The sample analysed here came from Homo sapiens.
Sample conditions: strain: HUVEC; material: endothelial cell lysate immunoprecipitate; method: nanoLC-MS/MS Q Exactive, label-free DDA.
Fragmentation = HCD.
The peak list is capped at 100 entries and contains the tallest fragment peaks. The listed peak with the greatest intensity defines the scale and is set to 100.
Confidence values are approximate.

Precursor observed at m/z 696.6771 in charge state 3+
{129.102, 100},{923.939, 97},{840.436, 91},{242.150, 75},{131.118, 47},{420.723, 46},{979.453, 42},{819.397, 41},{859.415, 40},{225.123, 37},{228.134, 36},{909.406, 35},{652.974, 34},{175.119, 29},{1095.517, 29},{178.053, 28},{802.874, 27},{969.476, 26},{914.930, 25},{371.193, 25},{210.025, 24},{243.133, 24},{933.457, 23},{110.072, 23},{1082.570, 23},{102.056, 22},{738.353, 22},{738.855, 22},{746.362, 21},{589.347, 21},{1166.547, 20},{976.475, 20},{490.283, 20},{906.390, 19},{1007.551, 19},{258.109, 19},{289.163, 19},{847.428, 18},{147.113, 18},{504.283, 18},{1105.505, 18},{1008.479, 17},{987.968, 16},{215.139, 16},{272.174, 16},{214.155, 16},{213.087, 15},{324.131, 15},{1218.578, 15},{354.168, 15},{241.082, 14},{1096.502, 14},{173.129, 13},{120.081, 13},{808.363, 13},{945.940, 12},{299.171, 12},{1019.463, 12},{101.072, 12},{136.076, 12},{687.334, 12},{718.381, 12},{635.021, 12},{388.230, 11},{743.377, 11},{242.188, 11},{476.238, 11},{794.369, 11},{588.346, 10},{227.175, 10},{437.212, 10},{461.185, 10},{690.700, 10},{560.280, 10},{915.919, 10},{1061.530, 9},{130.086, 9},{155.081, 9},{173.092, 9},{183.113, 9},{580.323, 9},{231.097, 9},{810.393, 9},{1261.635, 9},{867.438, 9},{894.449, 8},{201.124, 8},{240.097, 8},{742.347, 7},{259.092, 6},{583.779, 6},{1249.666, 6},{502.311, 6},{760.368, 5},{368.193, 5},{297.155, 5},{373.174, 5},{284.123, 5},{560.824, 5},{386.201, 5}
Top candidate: IQELEEQLEEEESARQK (99%)
Modifications: none | Chemical formula: C86H142N24O36 | Calculated mass: 2087.0019 Da | Error: +3.6 ppm | Share of listed intensity explained: 38% | Species: Homo sapiens | Measured neutral mass: 2087.009 Da
Peak identities: 101.072 is Q immonium; 102.056 is E immonium; 129.102 is y1-H2O+; 130.086 is y1-NH3+; 147.113 is y1+; 214.155 is a2+; 225.123 is b2-NH3+; 242.150 is b2+; 354.168 is b3-NH3+; 371.193 is b3+; 502.311 is y4+; 589.347 is y5+; 718.381 is y6+; 738.353 is y12++; 738.855 is y12++ iso1; 802.874 is y13++; 847.428 is y7+; 859.415 is y14++; 914.930 is y15-H2O++; 923.939 is y15++; 976.475 is y8+; 979.453 is y16-NH3++; 987.968 is y16++; 1095.517 is b9-NH3+; 1105.505 is y9+